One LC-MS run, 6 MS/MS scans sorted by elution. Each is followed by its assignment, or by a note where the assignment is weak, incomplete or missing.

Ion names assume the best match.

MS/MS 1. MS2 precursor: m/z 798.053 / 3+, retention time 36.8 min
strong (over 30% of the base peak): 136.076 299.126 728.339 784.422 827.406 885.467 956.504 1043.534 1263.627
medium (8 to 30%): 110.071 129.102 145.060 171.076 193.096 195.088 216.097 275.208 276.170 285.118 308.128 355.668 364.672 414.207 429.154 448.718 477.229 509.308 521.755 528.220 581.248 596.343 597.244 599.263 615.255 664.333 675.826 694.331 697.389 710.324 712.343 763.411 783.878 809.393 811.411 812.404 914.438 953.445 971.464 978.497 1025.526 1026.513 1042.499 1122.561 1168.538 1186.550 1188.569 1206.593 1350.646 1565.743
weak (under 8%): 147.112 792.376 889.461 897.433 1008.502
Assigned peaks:
- y_1, 147.112
- y_2, 275.208
- y_4, 509.308
- y_5, 596.343
- y_6, 697.389
- y_7, 784.422
- y_8, 885.467
- y_9, 956.504
- y_10, 1043.534
- y_11, 1206.593
- y_12, 1263.627
- y_13, 1350.646
- y_13^2, 675.826
- y_16, 1565.743
- b_2, 195.088
- b_4, 429.154
- b_5, 528.220
- b_6, 615.255
- b_6^2, 308.128
- b_7, 728.339
- b_7^2, 364.672
- b_8, 827.406
- b_8^2, 414.207
- b_9, 914.438
- b_10, 971.464
- b_11, 1042.499
- b_11^2, 521.755
- b_13, 1186.550
- y_1-18, 129.102
- y_10-18, 1025.526
- y_10-17, 1026.513
- b_6-18, 597.244
- b_6-18^2, 299.126
- b_7-18, 710.324
- b_7-18^2, 355.668
- b_8-64, 763.411
- b_8-18, 809.393
- b_9-18^2, 448.718
- b_10-18, 953.445
- b_10-18^2, 477.229
- b_11-64, 978.497
- b_13-18, 1168.538
- precursor-17^3, 792.376
- int. GS, 145.060
- int. SGA, 216.097
- int. FK, 276.170
- Imm-H, 110.071
- Imm-Y, 136.076
Best match: HGSM[Oxidation]VSLVSGASGYSATSTSSFKK
How sure: 99%

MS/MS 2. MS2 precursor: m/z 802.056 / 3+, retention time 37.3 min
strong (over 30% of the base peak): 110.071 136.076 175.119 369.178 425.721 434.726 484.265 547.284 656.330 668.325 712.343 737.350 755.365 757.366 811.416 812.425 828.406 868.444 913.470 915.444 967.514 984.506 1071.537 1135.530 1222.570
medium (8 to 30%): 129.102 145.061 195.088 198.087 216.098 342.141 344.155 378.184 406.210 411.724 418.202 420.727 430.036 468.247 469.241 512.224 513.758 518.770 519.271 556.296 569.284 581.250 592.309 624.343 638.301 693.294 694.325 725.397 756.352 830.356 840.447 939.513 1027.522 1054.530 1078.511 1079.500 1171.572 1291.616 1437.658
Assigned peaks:
- y_4, 468.247
- y_5, 569.284
- y_6, 656.330
- y_7, 757.366
- y_8, 828.406
- y_9, 915.444
- y_10, 1078.511
- y_11, 1135.530
- y_12, 1222.570
- y_15, 1437.658
- b_6, 668.325
- b_7, 755.365
- b_7^2, 378.184
- b_8, 868.444
- b_8^2, 434.726
- b_9, 967.514
- b_9^2, 484.265
- b_10, 1054.530
- b_11^2, 556.296
- y_1-18, 129.102
- y_13-18^2, 638.301
- b_7-18, 737.350
- b_7-18^2, 369.178
- b_8-18^2, 425.721
- b_10-18^2, 518.770
- b_10-17^2, 519.271
- b_11-18^2, 547.284
- a_8, 840.447
- int. GS, 145.061
- int. HG, 195.088
- int. SGA-18, 198.087
- int. SGA, 216.098
- Imm-H, 110.071
- Imm-Y, 136.076
Best match: RHGSMVSLVSGASGYSATSTSSFK
How sure: 99%

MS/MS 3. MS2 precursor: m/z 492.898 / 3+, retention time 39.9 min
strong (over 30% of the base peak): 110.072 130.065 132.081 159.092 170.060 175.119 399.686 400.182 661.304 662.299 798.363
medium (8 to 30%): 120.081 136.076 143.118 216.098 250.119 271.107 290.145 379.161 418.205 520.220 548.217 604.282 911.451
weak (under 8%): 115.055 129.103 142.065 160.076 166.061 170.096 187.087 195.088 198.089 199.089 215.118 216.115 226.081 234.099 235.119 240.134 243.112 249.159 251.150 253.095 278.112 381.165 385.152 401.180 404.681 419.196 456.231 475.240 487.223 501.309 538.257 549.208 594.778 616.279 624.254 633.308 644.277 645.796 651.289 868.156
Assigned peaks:
- y_1, 175.119
- y_2, 290.145
- y_3, 418.205
- y_4, 604.282
- y_5, 661.304
- y_6, 798.363
- y_6^2, 399.686
- y_7, 911.451
- y_7^2, 456.231
- y_9^2, 594.778
- b_10^2, 651.289
- y_3-17, 401.180
- y_5-17, 644.277
- b_3-17, 385.152
- b_4-17, 548.217
- int. HG, 195.088
- int. TN-18, 198.089
- int. TN, 216.098
- int. NY-28, 250.119
- int. IH, 251.150
- int. NY, 278.112
- int. TNY, 379.161
- int. HGW, 381.165
- Imm-H, 110.072
- Imm-Y, 136.076
- Imm-W, 159.092
Best match: WTNYIHGWQDR isolated at M+1
How sure: 90%

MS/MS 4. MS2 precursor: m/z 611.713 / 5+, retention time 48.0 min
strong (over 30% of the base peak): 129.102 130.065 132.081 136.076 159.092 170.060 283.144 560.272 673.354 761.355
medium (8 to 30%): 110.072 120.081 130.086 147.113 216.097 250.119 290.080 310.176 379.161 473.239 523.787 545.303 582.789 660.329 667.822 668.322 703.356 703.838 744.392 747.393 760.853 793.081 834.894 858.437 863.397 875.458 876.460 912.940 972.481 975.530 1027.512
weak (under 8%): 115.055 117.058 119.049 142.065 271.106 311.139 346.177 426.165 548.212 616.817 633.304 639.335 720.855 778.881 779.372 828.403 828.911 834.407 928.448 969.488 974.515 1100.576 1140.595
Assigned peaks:
- y_1, 147.113
- y_2, 310.176
- y_3, 473.239
- y_4, 560.272
- y_5, 673.354
- y_6, 744.392
- y_7, 858.437
- y_8, 972.481
- y_9, 1100.576
- y_18^3, 747.393
- y_19^3, 793.081
- y_1-18, 129.102
- y_1-17, 130.086
- b_4-17, 548.212
- b_13-17^2, 863.397
- b_14-17^2, 912.940
- int. TNY, 379.161
- Imm-H, 110.072
- Imm-Y, 136.076
- Imm-W, 159.092
Best match: WTNYIHGWQDRWVVLKNNALSYYK
How sure: 90%

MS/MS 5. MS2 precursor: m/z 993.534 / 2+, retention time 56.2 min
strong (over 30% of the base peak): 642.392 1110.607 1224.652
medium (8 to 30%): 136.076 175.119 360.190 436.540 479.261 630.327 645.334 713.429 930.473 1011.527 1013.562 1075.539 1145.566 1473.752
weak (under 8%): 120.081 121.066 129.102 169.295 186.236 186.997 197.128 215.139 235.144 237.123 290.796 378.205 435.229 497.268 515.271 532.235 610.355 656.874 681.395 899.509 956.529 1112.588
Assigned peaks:
- y_1, 175.119
- y_6, 642.392
- y_7, 713.429
- y_8, 899.509
- y_9, 956.529
- y_11, 1110.607
- y_12, 1224.652
- b_2, 215.139
- b_3, 378.205
- b_2-18, 197.128
- b_3-18, 360.190
- b_10-18, 1011.527
- Imm-Y, 136.076
Best match: ITYVANVNPGGWAPASVLR isolated at M+1
How sure: 90%

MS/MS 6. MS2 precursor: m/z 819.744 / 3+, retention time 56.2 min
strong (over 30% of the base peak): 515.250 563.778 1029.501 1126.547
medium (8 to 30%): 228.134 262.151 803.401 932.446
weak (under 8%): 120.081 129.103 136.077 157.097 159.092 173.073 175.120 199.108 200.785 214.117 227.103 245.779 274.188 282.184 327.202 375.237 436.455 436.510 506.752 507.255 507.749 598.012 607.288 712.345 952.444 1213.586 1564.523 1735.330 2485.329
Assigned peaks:
- y_1, 175.120
- y_2, 262.151
- y_3, 375.237
- y_7, 803.401
- y_8, 932.446
- y_9, 1029.501
- y_9^2, 515.250
- y_10, 1126.547
- y_10^2, 563.778
- y_11, 1213.586
- y_11^2, 607.288
- b_2, 228.134
- b_3, 327.202
- int. PE-28, 199.108
- int. NV, 214.117
- int. PE, 227.103
Best match: INVAMIC[Carbamidomethyl]QTLVSPPEGNQEISR isolated at M+1
How sure: 55%
Lower-ranked matches: INVAMIC[Carbamidomethyl]Q[Deamidated]TLVSPPEGNQEISR [30%]

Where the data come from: Derived from Homo sapiens. Protein digestion was performed with trypsin. For these spectra the fragmentation method was HCD.